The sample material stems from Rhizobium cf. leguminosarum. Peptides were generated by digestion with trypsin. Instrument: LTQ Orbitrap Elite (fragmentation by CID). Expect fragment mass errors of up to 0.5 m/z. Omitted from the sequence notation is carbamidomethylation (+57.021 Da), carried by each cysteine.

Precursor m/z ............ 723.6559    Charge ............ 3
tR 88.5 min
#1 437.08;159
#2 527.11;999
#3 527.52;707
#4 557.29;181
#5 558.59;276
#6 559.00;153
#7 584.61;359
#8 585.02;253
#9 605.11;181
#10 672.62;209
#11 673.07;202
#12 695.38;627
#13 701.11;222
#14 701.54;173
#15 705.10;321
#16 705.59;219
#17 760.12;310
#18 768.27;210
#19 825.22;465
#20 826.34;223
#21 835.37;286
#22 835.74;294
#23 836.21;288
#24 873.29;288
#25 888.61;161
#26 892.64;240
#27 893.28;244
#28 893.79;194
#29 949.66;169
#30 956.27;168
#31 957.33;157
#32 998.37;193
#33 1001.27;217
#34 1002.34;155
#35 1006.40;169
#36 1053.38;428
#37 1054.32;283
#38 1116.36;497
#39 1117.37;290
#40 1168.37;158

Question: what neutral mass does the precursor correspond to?
Multiplying (m/z − 1.00728) by 3 gives a neutral mass of 2167.946 Da.

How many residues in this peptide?
19 residues.

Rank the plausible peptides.
DASHFAMLQDPMGYDAMIR, near certain, 99%

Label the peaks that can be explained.
437.08	b8^2
527.11	y9^2
558.59	b10^2
584.61	y10^2
605.11	y5
672.62	b12^2
701.11	b13^2
705.10	y12^2
760.12	b7
768.27	y6
825.22	y7
826.34	y7 M+1
873.29	b8
956.27	y8
998.37	b18^2
1001.27	b9
1002.34	b9 M+1
1053.38	y9
1054.32	y9 M+1
1116.36	b10
1117.37	b10 M+1
1168.37	y10

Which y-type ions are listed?
y5, y6, y7, y8, y9, y10 and y12.

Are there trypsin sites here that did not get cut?
No missed cleavages.